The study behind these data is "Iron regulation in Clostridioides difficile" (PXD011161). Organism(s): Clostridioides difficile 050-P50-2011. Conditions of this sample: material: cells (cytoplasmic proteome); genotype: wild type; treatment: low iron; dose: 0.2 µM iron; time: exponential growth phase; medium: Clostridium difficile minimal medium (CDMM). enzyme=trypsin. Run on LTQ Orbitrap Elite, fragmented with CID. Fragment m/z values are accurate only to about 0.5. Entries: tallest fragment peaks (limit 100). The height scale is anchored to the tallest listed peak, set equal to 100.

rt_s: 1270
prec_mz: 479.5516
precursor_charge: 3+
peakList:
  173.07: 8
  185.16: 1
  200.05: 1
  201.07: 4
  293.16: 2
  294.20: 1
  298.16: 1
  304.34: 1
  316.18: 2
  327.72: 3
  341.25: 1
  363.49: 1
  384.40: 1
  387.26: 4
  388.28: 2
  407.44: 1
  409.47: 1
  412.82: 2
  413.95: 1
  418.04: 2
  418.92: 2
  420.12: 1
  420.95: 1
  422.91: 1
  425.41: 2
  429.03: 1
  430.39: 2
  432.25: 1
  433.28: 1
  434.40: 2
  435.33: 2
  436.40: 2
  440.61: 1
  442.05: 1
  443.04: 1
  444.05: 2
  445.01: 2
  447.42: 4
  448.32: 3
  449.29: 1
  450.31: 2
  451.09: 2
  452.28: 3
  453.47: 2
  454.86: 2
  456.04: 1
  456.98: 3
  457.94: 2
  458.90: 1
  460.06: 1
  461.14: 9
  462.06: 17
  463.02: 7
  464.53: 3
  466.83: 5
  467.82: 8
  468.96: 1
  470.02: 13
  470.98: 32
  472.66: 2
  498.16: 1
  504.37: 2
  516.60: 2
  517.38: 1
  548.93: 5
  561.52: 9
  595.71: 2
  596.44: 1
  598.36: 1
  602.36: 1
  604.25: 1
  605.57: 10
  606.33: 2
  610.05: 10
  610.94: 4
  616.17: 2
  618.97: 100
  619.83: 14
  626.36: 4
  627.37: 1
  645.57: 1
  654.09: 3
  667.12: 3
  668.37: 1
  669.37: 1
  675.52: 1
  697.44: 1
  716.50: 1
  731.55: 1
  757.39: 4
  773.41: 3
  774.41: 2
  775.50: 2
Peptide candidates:
  SLDNGDLDHEHGK | 99%
PTMs: none | Formula: C58H89N19O24 | Monoisotopic mass: 1435.6328 Da | Precursor mass error: +0.1 ppm | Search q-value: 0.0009 | Order not fixed by the main ion series: S1-L2, N4-E10, H11-K13
Identified fragments: [(173.07, "a2"), (201.07, "b2"), (452.28, "y4-H2O"), (470.02, "y4 or b5-NH3"), (548.93, "b10++"), (561.52, "y10++"), (610.05, "y11-H2O++"), (618.97, "y11++")]